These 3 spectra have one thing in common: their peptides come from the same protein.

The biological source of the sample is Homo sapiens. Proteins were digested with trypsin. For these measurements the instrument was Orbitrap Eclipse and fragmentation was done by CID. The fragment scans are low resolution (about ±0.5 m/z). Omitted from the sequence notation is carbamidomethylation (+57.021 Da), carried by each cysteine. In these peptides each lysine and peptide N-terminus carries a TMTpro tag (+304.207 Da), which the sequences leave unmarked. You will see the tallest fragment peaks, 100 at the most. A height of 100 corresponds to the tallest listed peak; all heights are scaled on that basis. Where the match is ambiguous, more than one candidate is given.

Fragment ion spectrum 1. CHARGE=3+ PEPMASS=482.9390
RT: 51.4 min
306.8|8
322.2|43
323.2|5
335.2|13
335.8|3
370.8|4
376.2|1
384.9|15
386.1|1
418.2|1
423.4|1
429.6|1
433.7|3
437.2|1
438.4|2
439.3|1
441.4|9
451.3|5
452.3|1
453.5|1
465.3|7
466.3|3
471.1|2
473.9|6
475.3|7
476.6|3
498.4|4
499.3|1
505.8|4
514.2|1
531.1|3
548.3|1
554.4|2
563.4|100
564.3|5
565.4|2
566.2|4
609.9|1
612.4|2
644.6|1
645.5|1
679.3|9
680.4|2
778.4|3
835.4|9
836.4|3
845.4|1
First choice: AVHGVLEDFR
Est. probability: 99%
Explained peaks:
- 306.8: b3++
- 322.2: y2
- 335.2: b4++
- 384.9: b5++
- 441.4: b6++
- 475.3: b2
- 505.8: b7++
- 563.4: b8++
- 566.2: y4
- 612.4: b3
- 679.3: y5
- 680.4: y5 M+1
- 778.4: y6
- 835.4: y7
- 836.4: y7 M+1

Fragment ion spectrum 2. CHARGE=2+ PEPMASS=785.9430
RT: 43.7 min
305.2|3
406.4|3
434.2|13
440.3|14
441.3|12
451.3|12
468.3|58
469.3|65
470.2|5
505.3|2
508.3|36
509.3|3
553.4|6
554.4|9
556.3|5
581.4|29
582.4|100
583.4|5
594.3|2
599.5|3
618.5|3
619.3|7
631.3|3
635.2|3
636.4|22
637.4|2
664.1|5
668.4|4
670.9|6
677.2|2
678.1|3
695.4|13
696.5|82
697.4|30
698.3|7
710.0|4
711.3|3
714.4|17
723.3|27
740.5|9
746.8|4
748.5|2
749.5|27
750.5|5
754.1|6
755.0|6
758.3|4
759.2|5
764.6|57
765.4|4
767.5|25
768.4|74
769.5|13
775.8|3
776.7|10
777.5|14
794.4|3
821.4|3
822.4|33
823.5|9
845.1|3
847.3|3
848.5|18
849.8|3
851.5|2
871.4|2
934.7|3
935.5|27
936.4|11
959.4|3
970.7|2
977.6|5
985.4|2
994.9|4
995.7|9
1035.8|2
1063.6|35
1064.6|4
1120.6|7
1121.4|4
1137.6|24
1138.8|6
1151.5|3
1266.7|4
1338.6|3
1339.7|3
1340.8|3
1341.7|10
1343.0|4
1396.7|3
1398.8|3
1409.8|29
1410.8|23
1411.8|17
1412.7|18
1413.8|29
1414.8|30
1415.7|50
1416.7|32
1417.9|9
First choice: ECEVLQGK
Est. probability: 99%
Explained peaks:
- 434.2: b1
- 451.3: y1
- 508.3: y2
- 509.3: y2 M+1
- 594.3: b2
- 619.3: y3-NH3
- 636.4: y3
- 637.4: y3 M+1
- 695.4: a3
- 723.3: b3
- 749.5: y4
- 750.5: y4 M+1
- 794.4: a4
- 822.4: b4
- 823.5: b4 M+1
- 848.5: y5
- 935.5: b5
- 936.4: b5 M+1
- 977.6: y6
- 1063.6: b6
- 1064.6: b6 M+1
- 1120.6: b7
- 1121.4: b7 M+1
- 1137.6: y7

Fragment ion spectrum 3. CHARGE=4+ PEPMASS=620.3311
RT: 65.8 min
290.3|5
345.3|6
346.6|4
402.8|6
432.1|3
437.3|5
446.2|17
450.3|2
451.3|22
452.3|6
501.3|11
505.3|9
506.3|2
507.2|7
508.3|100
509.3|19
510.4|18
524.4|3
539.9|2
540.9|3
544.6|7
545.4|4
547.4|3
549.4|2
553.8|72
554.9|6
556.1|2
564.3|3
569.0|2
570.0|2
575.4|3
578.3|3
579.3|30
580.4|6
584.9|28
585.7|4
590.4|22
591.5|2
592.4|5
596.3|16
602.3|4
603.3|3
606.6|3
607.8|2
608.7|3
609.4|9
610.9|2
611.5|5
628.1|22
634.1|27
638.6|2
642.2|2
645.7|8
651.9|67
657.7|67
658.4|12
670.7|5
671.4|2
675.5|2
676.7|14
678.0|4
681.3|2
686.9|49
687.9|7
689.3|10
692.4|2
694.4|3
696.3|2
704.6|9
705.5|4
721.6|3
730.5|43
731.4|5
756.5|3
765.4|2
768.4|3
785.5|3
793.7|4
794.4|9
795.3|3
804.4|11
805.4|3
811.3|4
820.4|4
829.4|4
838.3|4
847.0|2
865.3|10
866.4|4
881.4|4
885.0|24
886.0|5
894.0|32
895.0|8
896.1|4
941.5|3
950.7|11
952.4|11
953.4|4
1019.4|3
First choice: AELADSQSPYYQELAGK
Est. probability: 99%
Explained peaks:
- 451.3: y1
- 452.3: y1 M+1
- 505.3: b2
- 506.3: b2 M+1
- 508.3: y2
- 509.3: y2 M+1
- 553.8: b8++
- 579.3: y3
- 580.4: y3 M+1
- 590.4: a3
- 686.9: y9++
- 689.3: b4
- 692.4: y4
- 730.5: y10++
- 794.4: y11++
- 804.4: b5
- 805.4: b5 M+1
- 885.0: b13-H2O++
- 894.0: b13++
- 950.7: b14++
- 1019.4: b7

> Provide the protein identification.
Interphotoreceptor matrix proteoglycan 1 (IMPG1, Q17R60).

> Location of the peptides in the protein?
AELADSQSPYYQELAGK (249-265), AVHGVLEDFR (652-661), ECEVLQGK (736-743).

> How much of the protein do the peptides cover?
35 of 797 residues, which is 4%.